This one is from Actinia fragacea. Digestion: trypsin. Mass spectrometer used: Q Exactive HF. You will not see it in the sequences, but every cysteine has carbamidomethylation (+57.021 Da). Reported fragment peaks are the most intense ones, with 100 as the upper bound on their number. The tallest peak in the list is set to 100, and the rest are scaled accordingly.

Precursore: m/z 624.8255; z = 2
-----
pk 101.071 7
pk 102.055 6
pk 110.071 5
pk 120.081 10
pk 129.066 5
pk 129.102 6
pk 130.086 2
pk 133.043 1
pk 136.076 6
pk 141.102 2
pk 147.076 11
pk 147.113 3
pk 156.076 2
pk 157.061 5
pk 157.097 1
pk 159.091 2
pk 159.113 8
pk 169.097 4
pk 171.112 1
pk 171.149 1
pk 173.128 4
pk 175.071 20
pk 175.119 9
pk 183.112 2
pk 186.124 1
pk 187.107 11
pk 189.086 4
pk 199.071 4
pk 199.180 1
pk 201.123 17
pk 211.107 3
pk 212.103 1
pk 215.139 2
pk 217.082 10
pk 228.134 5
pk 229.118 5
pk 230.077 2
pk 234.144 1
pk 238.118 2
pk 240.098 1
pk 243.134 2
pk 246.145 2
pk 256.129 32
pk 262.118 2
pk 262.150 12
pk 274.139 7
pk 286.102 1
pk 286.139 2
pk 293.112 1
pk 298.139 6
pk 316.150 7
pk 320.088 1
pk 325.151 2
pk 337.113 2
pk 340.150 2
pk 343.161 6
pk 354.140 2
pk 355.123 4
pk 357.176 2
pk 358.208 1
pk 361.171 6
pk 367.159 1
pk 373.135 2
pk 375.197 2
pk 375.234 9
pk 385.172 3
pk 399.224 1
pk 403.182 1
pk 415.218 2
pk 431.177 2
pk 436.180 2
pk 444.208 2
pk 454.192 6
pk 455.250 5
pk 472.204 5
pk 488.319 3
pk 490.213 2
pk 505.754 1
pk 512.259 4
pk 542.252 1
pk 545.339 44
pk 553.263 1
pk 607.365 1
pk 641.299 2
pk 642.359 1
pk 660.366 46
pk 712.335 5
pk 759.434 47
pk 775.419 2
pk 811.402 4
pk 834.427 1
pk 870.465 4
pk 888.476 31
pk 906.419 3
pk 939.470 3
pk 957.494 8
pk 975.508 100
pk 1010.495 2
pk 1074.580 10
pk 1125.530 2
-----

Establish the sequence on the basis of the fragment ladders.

The precursor has m/z 624.8255 and charge 2+, which gives a neutral mass of 1247.636 Da.

y-ion ladder, read starting at the C-terminus, from H2O plus a proton (19.018):
y1 175.119: +156.101 = R
y2 262.150: +87.031 = S
y3 375.234: +113.084 = L/I
y4 488.319: +113.085 = L/I
y5 545.339: +57.020 = G
y6 660.366: +115.027 = D
y7 759.434: +99.068 = V
y8 888.476: +129.042 = E
y9 975.508: +87.032 = S
y10 1074.580: +99.072 = V
From the last y ion up to MH+: 174.06 = tentatively S + S

The b series goes from the N-terminus, and its starting value is a proton (1.007):
b2 175.071: +174.064 = tentatively S + S
b3 274.139: +99.068 = V
b4 361.171: +87.032 = S
b5 490.213: +129.042 = E

Result: <gap 174.064>VSEVDGLLSR, incomplete where a mass is shown. I and L are not distinguished.

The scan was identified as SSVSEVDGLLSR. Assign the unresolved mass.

174.064: SS, 174.064 by calculation
Whole peptide: calculated 1247.636 Da, measured 1247.636.

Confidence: near certain
Assignments:
ion	m/z
imm. E	102.055
a2	147.076
b2-H2O	157.061
internal SV-CO	159.113
internal SV-H2O	169.097
internal GL	171.112
internal LS-CO	173.128
b2	175.071
y1	175.119
internal LS-H2O	183.112
internal SV	187.107
internal SE-CO	189.086
internal SE-H2O	199.071
internal LS	201.123
internal EV-H2O	211.107
internal SE	217.082
internal EV	229.118
a3	246.145
b3-H2O	256.129
y2	262.150
b3	274.139
internal DGL	286.139
internal VSE-H2O	298.139
internal VSE	316.150
b4-H2O	343.161
y3-NH3	358.208
b4	361.171
y3	375.234
internal DGLL	399.224
internal SVSE	403.182
internal VSEV	415.218
internal SEVD	431.177
b5-H2O	472.204
y4	488.319
b5	490.213
y5	545.339
y6-H2O	642.359
y6	660.366
y7	759.434
y8-H2O	870.465
y8	888.476
y9-H2O	957.494
y9	975.508
y10	1074.580